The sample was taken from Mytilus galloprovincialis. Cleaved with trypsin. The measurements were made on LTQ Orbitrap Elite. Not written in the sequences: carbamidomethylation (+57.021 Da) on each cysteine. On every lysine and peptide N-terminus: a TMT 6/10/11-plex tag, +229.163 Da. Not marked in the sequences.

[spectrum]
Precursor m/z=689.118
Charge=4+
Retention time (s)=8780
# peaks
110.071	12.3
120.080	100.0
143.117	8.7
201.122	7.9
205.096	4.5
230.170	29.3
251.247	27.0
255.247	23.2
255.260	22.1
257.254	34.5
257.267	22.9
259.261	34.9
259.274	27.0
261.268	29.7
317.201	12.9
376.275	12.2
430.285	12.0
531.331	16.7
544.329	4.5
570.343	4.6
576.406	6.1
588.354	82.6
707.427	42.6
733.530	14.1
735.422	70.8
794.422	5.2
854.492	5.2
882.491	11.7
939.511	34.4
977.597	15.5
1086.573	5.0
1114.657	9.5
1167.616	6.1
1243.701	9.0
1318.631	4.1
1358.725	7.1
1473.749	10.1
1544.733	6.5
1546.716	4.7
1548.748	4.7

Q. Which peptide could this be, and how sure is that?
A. {"SLTGFFGLDLDDEHEDKK": "very high"}

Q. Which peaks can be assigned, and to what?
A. 376.275 = y1 | 733.530 = y2 | 977.597 = y4 | 1114.657 = y5 | 1243.701 = y6 | 1358.725 = y7 | 1473.749 = y8 | 317.201 = b1 | 430.285 = b2 | 531.331 = b3 | 588.354 = b4 | 735.422 = b5 | 882.491 = b6 | 939.511 = b7 | 1167.616 = b9 | 570.343 = b4-H2O | 707.427 = a5 | 854.492 = a6 | 205.096 = int. GF | 110.071 = Imm-H | 120.080 = Imm-F | 230.170 = cleaved tag

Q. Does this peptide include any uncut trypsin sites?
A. Yes; the enzyme missed 1, after K17.

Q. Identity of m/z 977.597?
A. Identity of m/z 977.597: y4 - the last 4 residues (EDKK), charge 1+.

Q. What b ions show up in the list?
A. b1, b2, b3, b4, b5, b6, b7 and b9.

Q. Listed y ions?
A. y1, y2, y4, y5, y6, y7 and y8.